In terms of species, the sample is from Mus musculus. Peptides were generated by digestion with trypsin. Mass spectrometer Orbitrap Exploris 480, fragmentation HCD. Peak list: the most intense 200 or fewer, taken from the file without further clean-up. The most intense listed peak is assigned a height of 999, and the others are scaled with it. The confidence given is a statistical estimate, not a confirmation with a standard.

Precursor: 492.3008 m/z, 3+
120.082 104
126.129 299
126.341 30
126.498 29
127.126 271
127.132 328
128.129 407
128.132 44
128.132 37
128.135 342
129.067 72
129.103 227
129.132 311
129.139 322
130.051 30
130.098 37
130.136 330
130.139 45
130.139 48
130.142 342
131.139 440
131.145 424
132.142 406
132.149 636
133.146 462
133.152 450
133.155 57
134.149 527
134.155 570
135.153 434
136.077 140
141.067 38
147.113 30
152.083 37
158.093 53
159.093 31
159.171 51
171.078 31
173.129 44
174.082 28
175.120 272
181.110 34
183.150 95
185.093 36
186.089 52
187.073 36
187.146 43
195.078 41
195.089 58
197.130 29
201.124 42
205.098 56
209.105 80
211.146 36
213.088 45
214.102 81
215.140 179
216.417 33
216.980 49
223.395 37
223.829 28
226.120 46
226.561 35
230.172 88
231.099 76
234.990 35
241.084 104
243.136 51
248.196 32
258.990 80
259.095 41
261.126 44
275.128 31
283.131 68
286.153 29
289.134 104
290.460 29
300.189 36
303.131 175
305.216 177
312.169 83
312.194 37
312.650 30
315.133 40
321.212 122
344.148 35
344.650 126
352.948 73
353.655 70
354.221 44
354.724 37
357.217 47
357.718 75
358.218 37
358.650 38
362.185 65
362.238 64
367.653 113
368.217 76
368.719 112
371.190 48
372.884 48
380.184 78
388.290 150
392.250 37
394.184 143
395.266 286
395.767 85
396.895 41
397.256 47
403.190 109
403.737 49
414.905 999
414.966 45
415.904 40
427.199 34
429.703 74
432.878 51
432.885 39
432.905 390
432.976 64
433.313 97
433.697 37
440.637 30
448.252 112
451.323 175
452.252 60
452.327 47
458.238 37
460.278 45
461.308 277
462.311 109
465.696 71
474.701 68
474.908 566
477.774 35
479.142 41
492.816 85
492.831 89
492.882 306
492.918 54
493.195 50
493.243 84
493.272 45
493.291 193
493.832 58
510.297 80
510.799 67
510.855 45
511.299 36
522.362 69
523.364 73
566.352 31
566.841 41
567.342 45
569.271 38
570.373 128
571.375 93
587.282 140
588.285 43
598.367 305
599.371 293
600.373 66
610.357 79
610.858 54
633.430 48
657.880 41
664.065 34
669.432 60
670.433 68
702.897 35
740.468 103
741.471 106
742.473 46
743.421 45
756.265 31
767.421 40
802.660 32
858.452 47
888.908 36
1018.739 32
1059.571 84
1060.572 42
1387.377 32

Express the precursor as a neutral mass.
1473.881 Da, the result of (m/z minus 1.00728) times 3.

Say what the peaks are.
- y1+ +K(+304.21), 451.323
- y2+ +A, 522.362
- y3+ +F, 669.432
- y4+ +A, 740.468
- b1+ +(+304.21)-G, 362.238
- b2+ +V, 461.308
- b3+ +H, 598.367
- b4++ +H, 368.217
- b5++ +A, 403.737
- a2+, 433.313
- a3+, 570.373
- immonium F, 120.082
- intact tag, 305.216
- reporter, 126.129
- reporter, 127.126
- reporter, 127.132
- reporter, 128.129
- reporter, 128.132
- reporter, 128.132
- reporter, 128.135
- reporter, 129.132
- reporter, 129.139
- reporter, 130.136
- reporter, 130.139
- reporter, 130.139
- reporter, 130.142
- reporter, 131.139
- reporter, 131.145
- reporter, 132.142
- reporter, 132.149
- reporter, 133.146
- reporter, 133.152
- reporter, 133.155
- reporter, 134.149
- reporter, 134.155
- reporter, 135.153
- y1+ 13C, 452.327
- b2+ 13C, 462.311
- a3+ 13C, 571.375

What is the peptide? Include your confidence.
(+304.21)-GVHHAFAK(+304.21) (99%)

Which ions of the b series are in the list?
b1, b2, b3, b4 and b5.